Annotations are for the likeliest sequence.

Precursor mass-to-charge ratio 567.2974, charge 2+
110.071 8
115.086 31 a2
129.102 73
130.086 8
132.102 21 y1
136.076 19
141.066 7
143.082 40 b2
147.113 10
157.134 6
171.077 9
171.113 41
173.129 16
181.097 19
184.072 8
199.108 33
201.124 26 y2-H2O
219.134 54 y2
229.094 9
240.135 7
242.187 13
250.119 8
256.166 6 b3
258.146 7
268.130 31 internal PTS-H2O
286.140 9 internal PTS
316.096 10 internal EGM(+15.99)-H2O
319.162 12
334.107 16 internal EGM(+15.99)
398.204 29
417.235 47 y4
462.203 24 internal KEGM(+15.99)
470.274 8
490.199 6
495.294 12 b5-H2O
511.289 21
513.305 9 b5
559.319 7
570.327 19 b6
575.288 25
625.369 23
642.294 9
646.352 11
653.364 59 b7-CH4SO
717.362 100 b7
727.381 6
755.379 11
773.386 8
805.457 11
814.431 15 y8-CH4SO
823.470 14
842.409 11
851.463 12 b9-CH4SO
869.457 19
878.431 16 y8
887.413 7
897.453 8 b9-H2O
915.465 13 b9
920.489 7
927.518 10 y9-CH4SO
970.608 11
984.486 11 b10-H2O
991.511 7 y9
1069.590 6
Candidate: AALKEGM(+15.99)PTSL
Confidence in the match: very high, 99%
Molecular formula: C48H84N12O17S | Calculated monoisotopic mass: 1132.5798 Da | Precursor mass error: +0.4 ppm | Cleavages seen: 7 of 10 | Source protein: ATP synthase F(0) complex subunit B1, mitochondrial (asb-1, Q20053) | Precursor neutral mass: 1132.580 Da

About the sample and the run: Source species: Caenorhabditis elegans. Sample conditions: strain: syp-4::ha(ie29); gfp::cosa-1(meIs8); genotype: HA-tagged SYP-4, GFP-tagged COSA-1; material: meiotic nuclei from germline; time: young adult (48 hours after L1); medium: peptone-enriched nematode growth medium with E. coli OP50; treatment: bait: anti-HA antibody (SYP-4::HA); extract: anti-HA immunoprecipitation, in-gel digestion. Enzyme used for proteolysis: chymotrypsin.